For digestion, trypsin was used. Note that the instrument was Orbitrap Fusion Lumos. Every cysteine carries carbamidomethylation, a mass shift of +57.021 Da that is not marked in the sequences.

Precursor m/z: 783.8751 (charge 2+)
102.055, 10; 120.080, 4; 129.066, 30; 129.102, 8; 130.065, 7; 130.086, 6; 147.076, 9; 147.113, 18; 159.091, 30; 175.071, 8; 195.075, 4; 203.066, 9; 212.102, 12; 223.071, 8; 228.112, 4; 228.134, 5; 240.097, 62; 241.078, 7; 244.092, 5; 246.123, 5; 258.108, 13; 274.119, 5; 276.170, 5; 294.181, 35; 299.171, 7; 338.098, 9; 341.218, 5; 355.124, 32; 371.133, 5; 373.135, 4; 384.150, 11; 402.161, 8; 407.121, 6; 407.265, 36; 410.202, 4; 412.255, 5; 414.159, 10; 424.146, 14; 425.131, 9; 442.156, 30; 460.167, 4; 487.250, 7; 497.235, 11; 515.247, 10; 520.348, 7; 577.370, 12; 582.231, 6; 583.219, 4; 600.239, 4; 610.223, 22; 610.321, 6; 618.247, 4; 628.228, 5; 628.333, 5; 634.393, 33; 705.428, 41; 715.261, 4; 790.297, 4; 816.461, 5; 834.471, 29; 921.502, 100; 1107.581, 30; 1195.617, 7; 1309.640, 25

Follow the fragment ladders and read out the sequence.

The neutral mass of the precursor (m/z 783.8751, 2+) is 1565.736 Da.

y fragments, read from the C-terminus, starting with one water and one proton (19.018):
y1 147.113: +128.095 = K
y2 294.181: +147.068 = F
y3 407.265: +113.084 = L/I
y4 520.348: +113.083 = L/I
y5 577.370: +57.022 = G
y6 634.393: +57.023 = G
y7 705.428: +71.035 = A
y8 834.471: +129.043 = E
y9 921.502: +87.031 = S
y10 1107.581: +186.079 = W
y12 1309.640: +202.059 = a gap (could be A + M, or D + S, in either order)
Intact peptide (MH+) less the final y ion: 257.10 = a gap (could be A + W, or C(+57.02) + P, or E + Q, in either order)

In the b series, reading runs from the N-terminus and begins at a proton (1.007):
b2 258.108: +257.101 = a gap (could be A + W, or C(+57.02) + P, or E + Q, in either order)
b3 373.135: +115.027 = D
b4 460.167: +87.032 = S

Reading, N- to C-terminus: [257.101 Da]DSWSEAGGLLFK (unresolved stretches are given as masses). Mass does not tell L from I, so L stands for either.

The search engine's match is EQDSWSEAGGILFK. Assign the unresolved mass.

257.101 Da is EQ, whose residues add up to 257.101.
The whole peptide comes to 1565.736 Da, against 1565.736 measured.

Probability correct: 99%
Annotated peaks:
147.113 y1
294.181 y2
407.265 y3
520.348 y4
577.370 y5
634.393 y6
705.428 y7
834.471 y8
921.502 y9
1107.581 y10
1309.640 y12
258.108 b2
373.135 b3
460.167 b4
129.102 y1-H2O
130.086 y1-NH3
276.170 y2-H2O
816.461 y8-H2O
240.097 b2-H2O
355.124 b3-H2O
442.156 b4-H2O
715.261 b6-H2O
102.055 a1
129.066 internal-AG
175.071 internal-DS-CO
203.066 internal-DS
228.134 internal-GGI
244.092 internal-QD
246.123 internal-SW-CO
274.119 internal-SW
299.171 internal-AGGI
341.218 internal-GGIL
120.080 immonium F
159.091 immonium W